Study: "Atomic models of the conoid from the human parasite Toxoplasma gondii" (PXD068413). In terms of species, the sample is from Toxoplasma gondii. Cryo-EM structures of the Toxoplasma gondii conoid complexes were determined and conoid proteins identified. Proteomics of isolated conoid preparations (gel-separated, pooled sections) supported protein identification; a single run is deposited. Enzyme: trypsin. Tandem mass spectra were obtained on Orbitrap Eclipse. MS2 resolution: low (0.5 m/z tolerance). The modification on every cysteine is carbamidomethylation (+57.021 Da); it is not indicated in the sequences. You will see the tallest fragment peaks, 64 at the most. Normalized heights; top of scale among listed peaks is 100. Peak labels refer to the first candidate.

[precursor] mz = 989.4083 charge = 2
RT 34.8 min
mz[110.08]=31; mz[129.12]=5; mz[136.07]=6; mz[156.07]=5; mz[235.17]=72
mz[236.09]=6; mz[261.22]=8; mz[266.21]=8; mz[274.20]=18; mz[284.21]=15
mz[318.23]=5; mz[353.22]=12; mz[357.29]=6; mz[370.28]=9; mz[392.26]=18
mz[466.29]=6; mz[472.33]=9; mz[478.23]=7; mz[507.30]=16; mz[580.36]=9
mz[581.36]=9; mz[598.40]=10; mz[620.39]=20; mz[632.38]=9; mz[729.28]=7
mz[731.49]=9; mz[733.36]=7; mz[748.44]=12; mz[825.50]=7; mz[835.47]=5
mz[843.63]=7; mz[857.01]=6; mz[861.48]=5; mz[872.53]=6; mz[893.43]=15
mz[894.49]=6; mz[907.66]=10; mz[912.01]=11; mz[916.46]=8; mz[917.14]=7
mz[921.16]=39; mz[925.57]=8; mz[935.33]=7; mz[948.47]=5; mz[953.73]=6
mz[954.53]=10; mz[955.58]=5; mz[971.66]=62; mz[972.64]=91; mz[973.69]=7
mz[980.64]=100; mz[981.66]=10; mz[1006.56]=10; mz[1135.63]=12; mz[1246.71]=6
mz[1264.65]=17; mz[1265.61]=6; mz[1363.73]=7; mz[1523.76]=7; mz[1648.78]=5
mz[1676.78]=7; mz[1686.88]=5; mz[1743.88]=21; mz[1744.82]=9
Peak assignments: y1-H2O = 129.12, Y immonium = 136.07, b2 = 235.17, y2-H2O = 266.21, b3-H2O = 274.20, y2 = 284.21, y4 = 472.33, y5 = 632.38, y6 = 733.36, b7-H2O = 825.50, b7 = 843.63, y14²⁺ = 872.53, y7 = 893.43, y7 M+1 = 894.49, b15-H2O²⁺ = 907.66, y15-H2O²⁺ = 912.01, b15²⁺ = 916.46, y15²⁺ = 921.16, b8-H2O = 954.53, b8-H2O M+1 = 955.58, b8 = 972.64, b8 M+1 = 973.69, p-H2O²⁺ = 980.64, y8 = 1006.56, y9 = 1135.63, y10-H2O = 1246.71, y10 = 1264.65, y10 M+1 = 1265.61, y11 = 1363.73, y12 = 1523.76, b14-H2O = 1676.78, y13 = 1686.88, y14 = 1743.88, y14 M+1 = 1744.82
Candidate: HPGYCVEELCTCGMHK
How sure: firm, 99%
Alternative assignments: none
PTMs: only the fixed ones; Mass error: +1.0 ppm; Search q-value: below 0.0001; Taxon: Toxoplasma gondii; Observed mass: 1976.802 Da; Residues the ladder does not order: G13-M14